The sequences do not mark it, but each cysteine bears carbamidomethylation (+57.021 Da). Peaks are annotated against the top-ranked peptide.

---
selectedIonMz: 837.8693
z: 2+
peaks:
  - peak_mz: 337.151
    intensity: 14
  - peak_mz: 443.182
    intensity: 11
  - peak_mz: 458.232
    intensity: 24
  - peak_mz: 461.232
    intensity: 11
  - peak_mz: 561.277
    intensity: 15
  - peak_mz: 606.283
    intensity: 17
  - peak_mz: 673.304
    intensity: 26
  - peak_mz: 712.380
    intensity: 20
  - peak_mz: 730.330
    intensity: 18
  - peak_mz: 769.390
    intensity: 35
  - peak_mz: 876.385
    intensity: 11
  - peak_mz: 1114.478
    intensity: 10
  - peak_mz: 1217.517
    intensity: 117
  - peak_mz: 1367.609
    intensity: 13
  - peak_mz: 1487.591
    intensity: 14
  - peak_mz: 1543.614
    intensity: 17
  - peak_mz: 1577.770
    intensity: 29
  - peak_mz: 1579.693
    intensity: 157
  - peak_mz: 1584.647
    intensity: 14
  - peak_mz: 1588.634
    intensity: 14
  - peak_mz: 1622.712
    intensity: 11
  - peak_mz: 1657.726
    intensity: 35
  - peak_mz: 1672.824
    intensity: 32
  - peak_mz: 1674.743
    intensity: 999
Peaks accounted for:
- y4, 561.28
- y7, 876.39
- y10, 1217.52
- y11++, 673.30
- y12++, 730.33
- b4, 458.23
- b10, 1114.48
- prec, 1674.74
Candidates:
  SQNKPEDEADEWAR: 90%
PTMs: none
Error: -2.4 ppm
Share of listed intensity explained: 73%
Cleavages seen: 5 of 13
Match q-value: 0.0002
From protein: LIM domain-binding protein 3 (LDB3, O75112)
Taxon: Homo sapiens
Neutral mass: 1673.724 Da
Residues the ladder does not order: S1-Q2, P5-D7, E8-D10, E11-R14

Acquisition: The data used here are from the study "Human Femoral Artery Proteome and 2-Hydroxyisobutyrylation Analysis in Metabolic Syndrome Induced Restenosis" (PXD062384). The sample was taken from Homo sapiens. The digestion used trypsin. The data come from timsTOF Pro. Peaks come from MaxQuant's processed lists, in which most multiply charged fragments are given as 1+.